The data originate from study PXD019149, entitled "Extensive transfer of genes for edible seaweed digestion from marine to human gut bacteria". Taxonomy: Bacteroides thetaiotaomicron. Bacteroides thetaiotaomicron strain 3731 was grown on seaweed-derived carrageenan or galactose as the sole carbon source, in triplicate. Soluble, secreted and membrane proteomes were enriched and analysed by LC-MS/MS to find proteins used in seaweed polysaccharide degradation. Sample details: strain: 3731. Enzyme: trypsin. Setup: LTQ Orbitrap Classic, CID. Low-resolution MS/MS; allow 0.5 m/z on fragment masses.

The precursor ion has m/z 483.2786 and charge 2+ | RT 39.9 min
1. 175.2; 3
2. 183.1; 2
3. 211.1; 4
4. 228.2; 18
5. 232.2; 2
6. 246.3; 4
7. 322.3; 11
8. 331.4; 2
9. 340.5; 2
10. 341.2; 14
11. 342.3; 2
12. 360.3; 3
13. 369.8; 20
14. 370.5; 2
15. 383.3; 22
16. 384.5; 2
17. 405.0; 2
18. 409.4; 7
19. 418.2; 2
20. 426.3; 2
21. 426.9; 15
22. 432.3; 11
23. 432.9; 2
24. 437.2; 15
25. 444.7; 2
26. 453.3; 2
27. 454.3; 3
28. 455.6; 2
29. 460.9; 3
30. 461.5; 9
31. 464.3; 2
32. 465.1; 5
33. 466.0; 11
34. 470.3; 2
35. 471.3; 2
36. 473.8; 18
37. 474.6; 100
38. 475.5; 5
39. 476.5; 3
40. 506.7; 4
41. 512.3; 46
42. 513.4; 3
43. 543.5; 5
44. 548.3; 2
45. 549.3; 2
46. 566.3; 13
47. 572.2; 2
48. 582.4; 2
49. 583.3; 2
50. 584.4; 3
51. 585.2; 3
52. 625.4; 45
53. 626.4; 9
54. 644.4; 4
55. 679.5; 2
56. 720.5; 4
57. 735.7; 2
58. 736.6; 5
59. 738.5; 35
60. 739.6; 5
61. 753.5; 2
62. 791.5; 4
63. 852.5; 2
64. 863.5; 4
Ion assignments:
175.2  y1
246.3  y2
383.3  y3
512.3  y4
625.4  y5
738.5  y6
369.8  y6^2
852.5  y7
426.9  y7^2
228.2  b2
341.2  b3
454.3  b4
791.5  b7
211.1  b2-NH3
474.6  precursor-H2O^2
513.4  y4+i
626.4  y5+i
739.6  y6+i
Peptide: LNLLEHAR
Reliability: very high
PTMs: none; Formula: C42H72N14O12; Theoretical neutral mass: 964.5454 Da; Share of listed intensity explained: 65%; Cleavages seen: 7 of 7; Neutral mass: 964.543 Da